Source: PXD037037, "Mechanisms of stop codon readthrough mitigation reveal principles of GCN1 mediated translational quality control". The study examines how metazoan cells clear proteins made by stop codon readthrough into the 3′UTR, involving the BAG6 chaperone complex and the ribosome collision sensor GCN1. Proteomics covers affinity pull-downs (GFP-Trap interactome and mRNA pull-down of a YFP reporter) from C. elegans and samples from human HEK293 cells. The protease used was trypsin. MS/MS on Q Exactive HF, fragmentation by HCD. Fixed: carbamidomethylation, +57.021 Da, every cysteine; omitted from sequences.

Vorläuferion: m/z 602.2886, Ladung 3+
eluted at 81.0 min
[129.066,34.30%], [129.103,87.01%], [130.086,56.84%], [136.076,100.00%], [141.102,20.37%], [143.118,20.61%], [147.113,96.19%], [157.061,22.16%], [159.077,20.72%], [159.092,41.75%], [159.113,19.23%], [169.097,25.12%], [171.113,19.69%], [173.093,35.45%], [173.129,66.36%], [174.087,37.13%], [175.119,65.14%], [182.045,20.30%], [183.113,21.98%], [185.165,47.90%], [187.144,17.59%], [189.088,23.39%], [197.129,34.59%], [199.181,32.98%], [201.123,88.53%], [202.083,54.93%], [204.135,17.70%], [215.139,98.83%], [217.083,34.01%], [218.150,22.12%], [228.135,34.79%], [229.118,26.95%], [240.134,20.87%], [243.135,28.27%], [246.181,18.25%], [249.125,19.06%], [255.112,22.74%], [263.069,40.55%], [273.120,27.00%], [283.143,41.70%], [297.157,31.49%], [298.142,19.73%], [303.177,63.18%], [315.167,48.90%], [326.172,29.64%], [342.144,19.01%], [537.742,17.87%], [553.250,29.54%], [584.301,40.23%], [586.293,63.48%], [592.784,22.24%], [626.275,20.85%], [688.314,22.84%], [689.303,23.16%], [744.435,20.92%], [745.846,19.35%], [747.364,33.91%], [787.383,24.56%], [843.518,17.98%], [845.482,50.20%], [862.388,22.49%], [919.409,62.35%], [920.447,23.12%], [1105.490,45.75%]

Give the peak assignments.
147.113 y1 +K, 204.135 y2 +G, 747.364 y6, 862.388 y7 +N(+0.98), 919.409 y8 +G, 1105.490 y9 +W, 553.250 y9²⁺, 689.303 y12²⁺ +NSA, 745.846 y13²⁺ +I, 202.083 b2 +NS, 315.167 b3 +L, 129.103 y1-H2O, 130.086 y1-NH3, 297.157 b3-H2O, 298.142 b3-NH3, 174.087 a2, 273.120 NSA internal, 159.092 W immonium

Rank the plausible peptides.
NSLINSAWGN(+0.98)EEREGK
Probability correct: 99%
Runners-up: none in contention

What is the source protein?
32 kDa GBP (lec-2, Q20684, Caenorhabditis elegans), residues 1172 to 1187.

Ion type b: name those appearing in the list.
b2 and b3.